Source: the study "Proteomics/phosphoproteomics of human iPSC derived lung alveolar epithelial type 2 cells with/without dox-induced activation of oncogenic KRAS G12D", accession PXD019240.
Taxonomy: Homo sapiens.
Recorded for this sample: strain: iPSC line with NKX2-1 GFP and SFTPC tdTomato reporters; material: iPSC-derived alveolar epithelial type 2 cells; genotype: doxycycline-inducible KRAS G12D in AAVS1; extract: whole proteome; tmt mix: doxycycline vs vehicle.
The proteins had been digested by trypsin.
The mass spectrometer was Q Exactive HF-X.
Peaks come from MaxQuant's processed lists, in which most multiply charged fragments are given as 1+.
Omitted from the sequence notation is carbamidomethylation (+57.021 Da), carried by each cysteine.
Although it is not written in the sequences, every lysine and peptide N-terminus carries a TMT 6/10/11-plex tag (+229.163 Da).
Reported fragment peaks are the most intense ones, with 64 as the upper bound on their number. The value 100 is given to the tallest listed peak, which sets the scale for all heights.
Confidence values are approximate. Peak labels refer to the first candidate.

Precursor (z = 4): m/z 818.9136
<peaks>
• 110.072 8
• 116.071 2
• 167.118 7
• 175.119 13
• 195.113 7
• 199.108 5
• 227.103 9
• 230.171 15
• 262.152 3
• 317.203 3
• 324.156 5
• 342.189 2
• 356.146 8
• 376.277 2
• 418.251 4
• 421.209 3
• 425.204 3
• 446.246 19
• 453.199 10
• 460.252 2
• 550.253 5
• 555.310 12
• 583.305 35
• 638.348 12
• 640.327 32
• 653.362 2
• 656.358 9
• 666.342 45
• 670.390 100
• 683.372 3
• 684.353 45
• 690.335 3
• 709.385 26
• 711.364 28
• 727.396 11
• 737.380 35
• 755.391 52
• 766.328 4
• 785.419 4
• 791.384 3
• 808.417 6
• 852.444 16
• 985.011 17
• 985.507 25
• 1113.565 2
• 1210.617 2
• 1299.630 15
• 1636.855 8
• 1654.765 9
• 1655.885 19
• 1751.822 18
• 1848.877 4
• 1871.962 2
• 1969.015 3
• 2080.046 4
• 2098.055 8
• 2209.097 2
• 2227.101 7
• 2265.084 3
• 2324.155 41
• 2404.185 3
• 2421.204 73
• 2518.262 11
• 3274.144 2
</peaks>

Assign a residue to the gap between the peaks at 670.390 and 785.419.
Observed 115.029, residue mass 115.027, matched to aspartate (D).

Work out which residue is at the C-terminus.
Residue: arginine (R).

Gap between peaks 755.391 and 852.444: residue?
The spacing of 97.053 matches proline (P), whose residue mass is 97.053.

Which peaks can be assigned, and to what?
- 175.12: y1
- 460.25: y4
- 670.39: y6
- 785.42: y7
- 985.51: y9
- 1655.89: y13
- 1871.96: y15
- 1969.02: y16
- 985.01: y16++
- 2098.06: y17
- 2227.10: y18
- 2324.16: y19
- 2421.20: y20
- 2518.26: y21
- 317.20: b1
- 446.25: b2
- 583.31: b3
- 684.35: b4
- 755.39: b5
- 852.44: b6
- 653.36: y6-NH3
- 2080.05: y17-H2O
- 2209.10: y18-H2O
- 2404.19: y20-NH3
- 666.34: b4-H2O
- 737.38: b5-H2O
- 418.25: a2
- 555.31: a3
- 656.36: a4
- 727.40: a5
- 167.12: internal-PP-CO
- 195.11: internal-PP
- 199.11: internal-PT
- 227.10: internal-PE
- 324.16: internal-PPE
- 356.15: internal-PEE
- 421.21: internal-PPPE
- 453.20: internal-PPEE
- 550.25: internal-PPPEE
- 110.07: immonium H
- 230.17: tag ion

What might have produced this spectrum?
SEHTAPPPEEPTDKSPEAEDPLGVER [0.99]

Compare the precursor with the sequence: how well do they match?
+0.1 ppm, based on a calculated m/z of 818.9135.

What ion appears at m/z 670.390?
Peak m/z 670.390 -> y6: the last 6 residues (PLGVER), charge 1+.

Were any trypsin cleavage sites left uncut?
n = 1; after K14.

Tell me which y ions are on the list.
y1, y4, y6, y7, y9, y13, y15, y16, y17, y18, y19, y20 and y21.